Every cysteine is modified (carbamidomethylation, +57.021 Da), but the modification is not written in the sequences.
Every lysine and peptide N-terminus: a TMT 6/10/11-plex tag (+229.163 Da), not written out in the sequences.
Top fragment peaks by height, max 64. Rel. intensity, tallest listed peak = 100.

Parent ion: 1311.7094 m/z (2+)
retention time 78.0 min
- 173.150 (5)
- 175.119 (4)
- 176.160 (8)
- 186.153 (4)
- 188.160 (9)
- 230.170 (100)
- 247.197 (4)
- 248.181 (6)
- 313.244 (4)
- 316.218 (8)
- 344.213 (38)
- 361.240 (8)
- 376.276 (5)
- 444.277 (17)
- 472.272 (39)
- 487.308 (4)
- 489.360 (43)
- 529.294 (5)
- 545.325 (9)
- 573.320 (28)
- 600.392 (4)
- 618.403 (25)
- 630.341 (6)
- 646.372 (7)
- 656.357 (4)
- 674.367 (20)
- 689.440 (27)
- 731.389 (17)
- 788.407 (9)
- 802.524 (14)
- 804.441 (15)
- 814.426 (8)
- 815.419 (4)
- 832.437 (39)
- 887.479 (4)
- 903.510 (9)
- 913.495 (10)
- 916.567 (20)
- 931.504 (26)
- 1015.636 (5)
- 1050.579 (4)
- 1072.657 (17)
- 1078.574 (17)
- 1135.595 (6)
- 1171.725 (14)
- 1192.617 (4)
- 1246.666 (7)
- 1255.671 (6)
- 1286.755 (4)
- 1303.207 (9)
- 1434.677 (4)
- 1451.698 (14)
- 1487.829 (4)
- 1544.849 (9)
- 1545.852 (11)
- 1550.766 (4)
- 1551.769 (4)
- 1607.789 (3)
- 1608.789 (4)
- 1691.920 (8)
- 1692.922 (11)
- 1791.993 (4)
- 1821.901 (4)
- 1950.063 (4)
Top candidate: NQTTGTVFGGGSDVGVNLAEKL (confidence 99%)
Modifications: only the fixed ones | Formula: C108[13C]8H190N28[15N]2O38 | Monoisotopic mass: 2621.4066 Da | Precursor mass error: -0.9 ppm | Matched intensity: 87% | Cleavages seen: 19 of 21 | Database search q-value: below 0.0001 | Protein: Phosphate-binding protein (Synpcc7942_2444, Q31KE5) | Protein positions: 316-337 | Precursor neutral mass: 2621.404 Da | Stretches of unproven order: G11-S12, K21-L22
Fragment ions: 230.170 is whole tag | 489.360 is y(2) | 832.437 is b(6) | 472.272 is b(2) | 344.213 is b(1) | 573.320 is b(3) | 689.440 is y(4) | 931.504 is b(7) | 618.403 is y(3) | 916.567 is y(6) | 674.367 is b(4) | 1078.574 is b(8) | 444.277 is a(2) | 731.389 is b(5) | 1072.657 is y(8) | 804.441 is a(6) | 802.524 is y(5) | 1451.698 is b(13) | 1171.725 is y(9) | 1692.922 is y(15) isotope | 1545.852 is y(14) isotope | 913.495 is b(7)-H2O | 545.325 is a(3) | 1544.849 is y(14) | 1303.207 is precursor-NH3++ | 903.510 is a(7) | 316.218 is a(1) | 814.426 is b(6)-H2O | 1691.920 is y(15) | 646.372 is a(4) | 1135.595 is b(9) | 1015.636 is y(7) | 1192.617 is b(10) | 656.357 is b(4)-H2O | 487.308 is int(EK) | 1487.829 is y(13) | 1608.789 is b(15) isotope | 1050.579 is a(8) | 1551.769 is b(14) isotope | 1286.755 is y(10) | 887.479 is y(16)-NH3++ | 600.392 is y(3)-H2O | 1434.677 is b(13)-NH3 | 1550.766 is b(14) | 1607.789 is b(15)

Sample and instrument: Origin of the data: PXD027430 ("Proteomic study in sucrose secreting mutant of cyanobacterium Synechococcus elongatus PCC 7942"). The sample comes from Synechococcus elongatus PCC 7942 = FACHB-805. Sample details: strain: PCC 7942. Protease for the digest: trypsin. Acquired on Q Exactive HF.